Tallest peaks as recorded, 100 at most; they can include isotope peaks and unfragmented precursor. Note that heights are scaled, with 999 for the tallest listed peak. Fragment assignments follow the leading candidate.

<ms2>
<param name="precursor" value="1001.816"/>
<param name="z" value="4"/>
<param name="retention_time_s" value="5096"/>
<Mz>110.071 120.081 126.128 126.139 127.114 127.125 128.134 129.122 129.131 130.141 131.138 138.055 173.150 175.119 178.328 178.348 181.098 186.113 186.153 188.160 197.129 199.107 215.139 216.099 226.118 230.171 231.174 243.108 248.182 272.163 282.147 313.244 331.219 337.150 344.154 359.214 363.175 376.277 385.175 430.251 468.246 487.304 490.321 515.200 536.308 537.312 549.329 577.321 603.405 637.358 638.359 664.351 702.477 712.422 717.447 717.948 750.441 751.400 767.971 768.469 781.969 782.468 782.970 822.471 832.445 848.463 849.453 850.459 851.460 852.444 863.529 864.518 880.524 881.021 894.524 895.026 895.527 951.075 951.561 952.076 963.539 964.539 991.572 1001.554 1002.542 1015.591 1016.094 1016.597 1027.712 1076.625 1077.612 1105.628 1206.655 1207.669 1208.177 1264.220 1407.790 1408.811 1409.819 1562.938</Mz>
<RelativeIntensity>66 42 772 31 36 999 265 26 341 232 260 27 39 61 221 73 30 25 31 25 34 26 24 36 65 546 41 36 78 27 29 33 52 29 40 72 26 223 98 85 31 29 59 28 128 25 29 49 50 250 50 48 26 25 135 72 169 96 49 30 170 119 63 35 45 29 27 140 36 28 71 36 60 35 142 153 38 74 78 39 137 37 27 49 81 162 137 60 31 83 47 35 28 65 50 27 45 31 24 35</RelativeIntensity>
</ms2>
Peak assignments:
* 376.277 = y1 +K(+229.16)
* 536.308 = y2 +C(+57.02)
* 637.358 = y3 +T
* 750.441 = y4 +I
* 863.529 = y5 +L
* 991.572 = y6 +Q
* 1105.628 = y7 +N
* 359.214 = b1 +(+229.16)-E
* 430.251 = b2 +A
* 577.321 = b3 +F
* 664.351 = b4 +S
* 850.459 = b6 +SV
* 963.539 = b7 +I
* 1076.625 = b8 +I
* 717.447 = b9^2 +K(+229.16)
* 1562.938 = b10 +E
* 781.969 = b10^2
* 894.524 = b12^2 +PQ
* 951.075 = b13^2 +I
* 1015.591 = b14^2 +E
* 1207.669 = b18^2
* 1264.220 = b19^2 +L
* 832.445 = b6-18
* 331.219 = a1
* 549.329 = a3
* 181.098 = internal-PT-18
* 197.129 = internal-LT-18
* 199.107 = internal-PT
* 215.139 = internal-LT
* 216.099 = internal-TN
* 226.118 = internal-PQ
* 243.108 = internal-NQ
* 272.163 = internal-LTG
* 385.175 = internal-PTAD
* 468.246 = internal-EPQI
* 712.422 = internal-K(+229.16)EPQ
* 120.081 = imm F
* 230.171 = whole tag
* 126.128 = reporter ion
* 127.125 = reporter ion
* 128.134 = reporter ion
* 129.131 = reporter ion
* 130.141 = reporter ion
* 131.138 = reporter ion
* 231.174 = whole tag+i
* 537.312 = y2+i
* 638.359 = y3+i
* 717.948 = b9^2+i
* 782.468 = b10^2+i
* 782.970 = b10^2+2i
* 851.460 = b6+i
* 895.026 = b12^2+i
* 895.527 = b12^2+2i
* 964.539 = b7+i
* 1016.094 = b14^2+i
* 1016.597 = b14^2+2i
* 1208.177 = b18^2+i
What it could be:
* (+229.16)-EAFSSVIIK(+229.16)EPQIEPTADLTGITNQLITC(+57.02)K(+229.16) (confident)
Elemental formula: C170[13C]12H302N39[15N]3O55S | Monoisotopic mass: 4003.2160 Da | Observed mass: 4003.235 Da | Order not fixed by the main ion series: S5-V6, P11-Q12, P15-D18, T20-T23

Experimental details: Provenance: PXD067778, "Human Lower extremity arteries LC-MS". The sample under study is from Homo sapiens. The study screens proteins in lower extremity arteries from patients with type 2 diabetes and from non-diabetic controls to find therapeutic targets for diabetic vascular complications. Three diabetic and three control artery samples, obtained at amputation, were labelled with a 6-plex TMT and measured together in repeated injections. Recorded for this sample: material: lower extremity artery. Proteolytic enzyme: trypsin. The instrument in this experiment was TripleTOF 5600; ions were fragmented by HCD.